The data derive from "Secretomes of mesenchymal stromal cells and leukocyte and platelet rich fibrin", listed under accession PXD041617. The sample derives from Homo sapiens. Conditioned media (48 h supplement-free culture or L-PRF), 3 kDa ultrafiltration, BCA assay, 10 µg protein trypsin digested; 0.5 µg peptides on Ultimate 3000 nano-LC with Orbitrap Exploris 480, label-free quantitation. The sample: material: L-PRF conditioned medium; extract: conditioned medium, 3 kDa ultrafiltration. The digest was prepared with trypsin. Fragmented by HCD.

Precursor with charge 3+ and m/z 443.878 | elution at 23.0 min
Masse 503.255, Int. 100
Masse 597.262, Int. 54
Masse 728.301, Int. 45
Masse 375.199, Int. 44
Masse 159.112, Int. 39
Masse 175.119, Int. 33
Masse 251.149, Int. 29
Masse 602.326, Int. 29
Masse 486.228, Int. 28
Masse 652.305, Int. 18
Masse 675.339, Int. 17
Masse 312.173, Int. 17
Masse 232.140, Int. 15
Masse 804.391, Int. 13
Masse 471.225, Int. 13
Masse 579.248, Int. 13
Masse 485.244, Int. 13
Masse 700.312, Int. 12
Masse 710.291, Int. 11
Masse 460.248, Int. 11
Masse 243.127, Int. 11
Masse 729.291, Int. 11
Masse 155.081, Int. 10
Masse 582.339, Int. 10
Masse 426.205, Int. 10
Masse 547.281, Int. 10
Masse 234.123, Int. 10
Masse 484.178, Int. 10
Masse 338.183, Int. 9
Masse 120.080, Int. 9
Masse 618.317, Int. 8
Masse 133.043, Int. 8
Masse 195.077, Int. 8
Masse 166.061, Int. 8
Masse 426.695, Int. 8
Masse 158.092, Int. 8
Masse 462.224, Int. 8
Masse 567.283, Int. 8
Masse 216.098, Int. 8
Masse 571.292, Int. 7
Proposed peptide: LHSGSDMVQAER
Match confidence: 99%
Modified residues: none | Share of listed intensity explained: 60% | Bonds covered: 7 of 11 | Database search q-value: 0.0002 | Source protein: Complement C3 (C3, P01024) | Taxon: Homo sapiens | Residues whose order the peaks leave open: L1-H2, G4-D6, A10-E11
Labelled peaks: {"175.119": "y1", "375.199": "y3", "503.255": "y4", "602.326": "y5", "251.149": "b2", "338.183": "b3", "597.262": "b6", "728.301": "b7", "158.092": "y1-NH3", "485.244": "y4-H2O", "486.228": "y4-NH3", "243.127": "y4-H2O^2", "579.248": "b6-H2O", "710.291": "b7-H2O", "700.312": "a7"}